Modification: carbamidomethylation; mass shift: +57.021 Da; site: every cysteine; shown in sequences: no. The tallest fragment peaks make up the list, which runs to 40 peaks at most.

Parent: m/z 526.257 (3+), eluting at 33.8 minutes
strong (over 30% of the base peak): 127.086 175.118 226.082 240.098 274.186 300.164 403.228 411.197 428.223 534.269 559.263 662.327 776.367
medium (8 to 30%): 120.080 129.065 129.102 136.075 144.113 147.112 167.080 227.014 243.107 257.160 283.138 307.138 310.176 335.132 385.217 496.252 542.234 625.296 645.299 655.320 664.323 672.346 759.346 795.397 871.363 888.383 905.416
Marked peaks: a1 144.11, y1 175.12, int NQ 243.11, y2-NH3 257.16, y2 274.19, b2-NH3 283.14, b2 300.16, y3-H2O 385.22, y3 403.23, b3-NH3 411.20, b3 428.22, y4 534.27, b4-NH3 542.23, b4 559.26, y5-NH3 645.30, b5-NH3 655.32, y5 662.33, b5 672.35, y6-NH3 759.35, y6 776.37, y7-NH3 888.38, y7 905.42
Ranked matches:
* [+43.0058]-KQQMLENQMEVR (65%)
* K[+43.0058]QQMLENQMEVR (25%)
Measured neutral mass: 1575.749 Da

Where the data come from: The sample was obtained from Homo sapiens. Sample details: strain: HepG2-NTCP-K7; material: cell extract; time: 5 min; extract: streptavidin bead pull-down, urea elution. Protease for the digest: trypsin. Acquired on Orbitrap Exploris 480 with HCD.